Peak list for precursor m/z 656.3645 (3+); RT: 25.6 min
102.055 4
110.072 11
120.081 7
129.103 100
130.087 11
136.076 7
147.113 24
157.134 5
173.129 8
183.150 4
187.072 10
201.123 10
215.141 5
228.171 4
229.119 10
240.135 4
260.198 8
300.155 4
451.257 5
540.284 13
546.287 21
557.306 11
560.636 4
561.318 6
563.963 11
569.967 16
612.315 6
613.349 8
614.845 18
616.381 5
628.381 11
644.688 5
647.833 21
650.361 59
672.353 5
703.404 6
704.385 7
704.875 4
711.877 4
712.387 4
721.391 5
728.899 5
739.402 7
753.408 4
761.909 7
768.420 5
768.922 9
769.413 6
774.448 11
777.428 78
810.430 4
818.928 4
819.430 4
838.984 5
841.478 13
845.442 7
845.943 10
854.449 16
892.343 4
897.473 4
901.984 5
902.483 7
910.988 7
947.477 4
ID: EGVKPIDIVDRYHNAIK (firm, 99%)
Mass error: +4.1 ppm | Cleavages seen: 12 of 16 | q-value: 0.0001 | Protein: Methionine--tRNA ligase (metG, Q6M0E5) | Residues: 62-78 | Observed mass: 1966.072 Da | Stretches of unproven order: I8-D10, R11-H13
Peak identities:
a1 102.055
imm H 110.072
y1-H2O 129.103
y1-NH3 130.087
imm Y 136.076
y1 147.113
b2 187.072
internal ID-CO 201.123
internal VK 228.171
internal ID 229.119
y2 260.198
y7 2+ 451.257
y14 3+ 561.318
y16 3+ 613.349
y10 2+ 614.845
parent-H2O 3+ 650.361
y11 2+ 672.353
b7-H2O 721.391
y12 2+ 728.899
b7 739.402
b13 2+ 761.909
y13-H2O 2+ 768.420
y13-NH3 2+ 768.922
y13 2+ 777.428
b14 2+ 818.928
b14 2+ M+1 819.430
y14 2+ 841.478
b15-H2O 2+ 845.442
b15-NH3 2+ 845.943
b15 2+ 854.449
b16-H2O 2+ 901.984
b16-NH3 2+ 902.483
b16 2+ 910.988

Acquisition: Organisms in this study: Nitratidesulfovibrio vulgaris str. Hildenborough and Methanococcus maripaludis S2. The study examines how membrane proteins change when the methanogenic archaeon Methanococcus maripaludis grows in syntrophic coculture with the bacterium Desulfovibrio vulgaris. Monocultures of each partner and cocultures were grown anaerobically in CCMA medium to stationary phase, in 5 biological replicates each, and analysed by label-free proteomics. Experimental condition: treatment: monoculture; material: whole cells; medium: CCMA medium, anaerobic, 37 °C; time: stationary phase. Proteins were proteolysed with trypsin. Acquired on Orbitrap Exploris 480 with HCD.